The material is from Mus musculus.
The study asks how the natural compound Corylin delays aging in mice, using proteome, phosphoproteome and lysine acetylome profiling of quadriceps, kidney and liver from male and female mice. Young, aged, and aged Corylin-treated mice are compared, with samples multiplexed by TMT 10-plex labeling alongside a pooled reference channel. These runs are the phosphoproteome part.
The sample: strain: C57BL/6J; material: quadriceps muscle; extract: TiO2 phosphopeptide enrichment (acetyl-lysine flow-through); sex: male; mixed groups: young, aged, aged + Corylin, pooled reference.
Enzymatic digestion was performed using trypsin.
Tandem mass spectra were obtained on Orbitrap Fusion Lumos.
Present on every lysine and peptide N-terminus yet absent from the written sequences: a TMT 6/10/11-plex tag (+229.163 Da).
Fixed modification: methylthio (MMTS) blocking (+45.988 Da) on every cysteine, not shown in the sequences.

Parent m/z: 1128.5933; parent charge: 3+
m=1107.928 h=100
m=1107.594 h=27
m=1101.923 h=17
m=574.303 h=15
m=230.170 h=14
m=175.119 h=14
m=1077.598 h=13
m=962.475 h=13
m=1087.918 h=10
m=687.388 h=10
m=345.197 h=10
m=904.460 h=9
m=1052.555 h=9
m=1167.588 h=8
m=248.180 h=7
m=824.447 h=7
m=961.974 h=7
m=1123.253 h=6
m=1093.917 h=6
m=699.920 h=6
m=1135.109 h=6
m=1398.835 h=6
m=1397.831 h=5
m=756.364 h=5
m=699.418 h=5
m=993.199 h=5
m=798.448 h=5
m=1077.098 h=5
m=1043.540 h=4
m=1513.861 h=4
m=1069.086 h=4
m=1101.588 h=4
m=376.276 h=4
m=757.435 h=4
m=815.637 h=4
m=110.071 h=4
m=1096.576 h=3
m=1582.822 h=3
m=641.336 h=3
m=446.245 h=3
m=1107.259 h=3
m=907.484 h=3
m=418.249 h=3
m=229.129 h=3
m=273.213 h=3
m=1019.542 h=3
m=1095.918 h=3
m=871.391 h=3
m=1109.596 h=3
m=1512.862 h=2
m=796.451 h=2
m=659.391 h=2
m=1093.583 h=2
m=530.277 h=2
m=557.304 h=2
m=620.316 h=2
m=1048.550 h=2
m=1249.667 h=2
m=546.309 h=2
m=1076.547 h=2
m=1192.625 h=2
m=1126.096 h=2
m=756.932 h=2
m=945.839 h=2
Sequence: DTQLHLDDALRGQDDLKEQLAM(+15.99)VER
Est. probability: 0.90
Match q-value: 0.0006
Stretches of unproven order: L6-D7, A9-D14, L16-E24
Peak annotations: 110.071 immonium H, 175.119 y1, 230.170 tag ion, 345.197 b1, 418.249 a2, 446.245 b2, 546.309 a3, 557.304 y5-CH4SO, 574.303 b3, 659.391 a4, 687.388 b4, 796.451 a5, 798.448 y7-CH4SO, 824.447 b5, 904.460 b14^2, 961.974 b15^2, 962.475 b15^2 13C, 1052.555 b7, 1107.259 p-CH4SO^3, 1167.588 b8, 1397.831 y10-CH4SO, 1398.835 y10-CH4SO 13C, 1512.862 y11-CH4SO, 1513.861 y11-CH4SO 13C